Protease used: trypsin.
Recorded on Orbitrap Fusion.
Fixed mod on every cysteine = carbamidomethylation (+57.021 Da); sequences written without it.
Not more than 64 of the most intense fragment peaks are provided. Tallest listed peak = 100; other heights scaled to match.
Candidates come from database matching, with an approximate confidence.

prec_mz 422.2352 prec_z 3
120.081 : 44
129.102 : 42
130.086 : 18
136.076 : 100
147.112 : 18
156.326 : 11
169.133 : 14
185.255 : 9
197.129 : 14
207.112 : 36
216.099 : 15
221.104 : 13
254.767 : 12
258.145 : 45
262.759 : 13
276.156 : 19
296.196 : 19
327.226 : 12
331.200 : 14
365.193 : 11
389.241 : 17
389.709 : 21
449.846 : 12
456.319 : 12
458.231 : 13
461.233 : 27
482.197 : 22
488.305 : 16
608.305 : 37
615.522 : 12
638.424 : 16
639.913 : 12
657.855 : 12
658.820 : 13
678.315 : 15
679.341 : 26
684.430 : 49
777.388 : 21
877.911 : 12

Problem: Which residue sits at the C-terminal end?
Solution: Lysine, K.

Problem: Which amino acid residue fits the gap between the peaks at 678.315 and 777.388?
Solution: For a gap of 99.073, the match is valine (V), with residue mass 99.068.

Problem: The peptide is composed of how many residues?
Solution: Its length is 11 residues.

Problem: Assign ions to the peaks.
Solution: 684.430 -> y6+, 258.145 -> y2-H2O+, 129.102 -> y1-H2O+, 482.197 -> SQEH internal, 777.388 -> b7+, 296.196 -> PVV internal, 276.156 -> y2+, 130.086 -> y1-NH3+, 147.112 -> y1+, 389.241 -> y3+, 488.305 -> y4+, 678.315 -> b6+

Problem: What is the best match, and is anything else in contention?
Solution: VSQEHPVVLT[Formyl]K (prob. 90%)

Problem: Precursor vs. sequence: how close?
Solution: Compared with the calculated m/z (422.2347), the error amounts to +1.2 ppm.